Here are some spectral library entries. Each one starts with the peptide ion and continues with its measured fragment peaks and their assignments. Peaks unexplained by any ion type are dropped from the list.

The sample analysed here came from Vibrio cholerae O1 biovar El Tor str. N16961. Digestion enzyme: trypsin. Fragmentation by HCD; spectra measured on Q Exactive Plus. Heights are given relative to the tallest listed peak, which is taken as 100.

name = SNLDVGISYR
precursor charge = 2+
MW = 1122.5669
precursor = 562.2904
mz, relative abundance %, Ion
136.075, 12, imm Y
143.118, 16, internal GI-CO
158.091, 4, y1-NH3
171.112, 18, internal GI
174.086, 8, a2
175.118, 19, y1
185.055, 14, b2-NH3
200.139, 5, internal NL-CO
201.123, 6, internal IS
202.082, 80, b2
228.133, 5, internal NL
229.117, 8, internal LD
298.139, 7, b3-NH3
315.165, 8, b3
338.181, 5, y2
408.184, 6, y3-NH3
413.165, 13, b4-NH3
425.213, 21, y3
430.192, 11, b4
510.258, 5, y9-NH3++
538.297, 10, y4
595.318, 100, y5
694.386, 74, y6
791.395, 4, y7-H2O
809.411, 79, y7
922.497, 37, y8
//
ID confidence: confident

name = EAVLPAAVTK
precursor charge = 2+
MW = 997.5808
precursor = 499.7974
mz, relative abundance %, Ion
102.055, 3, a1
129.102, 6, y1-H2O
130.086, 1, y1-NH3
143.117, 3, internal AV-CO
147.112, 6, y1
169.096, 3, internal PA
171.112, 1, internal AV
173.091, 18, a2
183.076, 8, b2-H2O
185.164, 8, internal VL-CO
201.086, 27, b2
201.123, 3, internal VT
211.143, 1, internal LP
213.158, 4, internal VL
230.149, 1, y2-H2O
240.133, 19, internal PAA
248.159, 8, y2
272.160, 2, a3
282.144, 11, b3-H2O
293.680, 7, y6++
300.154, 15, b3
339.201, 16, internal PAAV
347.226, 6, y3
353.216, 3, internal LPAA
418.263, 7, y4
440.248, 6, internal PAAVT
471.289, 3, y5-H2O
489.303, 8, y5
568.341, 4, y6-H2O
586.353, 100, y6
699.438, 21, y7
798.505, 9, y8
//
ID confidence: confident

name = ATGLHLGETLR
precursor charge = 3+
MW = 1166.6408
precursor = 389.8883
mz, relative abundance %, Ion
102.055, 5, imm E
110.071, 66, imm H
143.118, 9, internal GL-CO
145.097, 26, a2
155.081, 2, b2-H2O
158.092, 6, y1-NH3
159.076, 2, internal TG
171.113, 2, internal GL
173.092, 13, b2
175.119, 29, y1
215.140, 2, internal TL
223.155, 14, internal LH-CO
251.150, 23, internal LH
271.177, 2, y2-NH3
288.203, 6, y2
308.171, 30, internal GLH
364.233, 2, internal LHL
409.218, 12, internal TGLH
413.232, 26, y7++
421.254, 5, internal GLHL
498.286, 9, y9++
518.292, 6, y4
548.807, 5, y10++
558.289, 2, y5-NH3
575.314, 100, y5
671.373, 2, y6-NH3
688.398, 84, y6
825.456, 23, y7
//
ID confidence: confident

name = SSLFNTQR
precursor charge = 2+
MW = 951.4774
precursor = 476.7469
mz, relative abundance %, Ion
120.080, 13, imm F
175.118, 9, y1
270.143, 30, b3-H2O
518.266, 53, y4
665.334, 100, y5
778.417, 29, y6
//
ID confidence: confident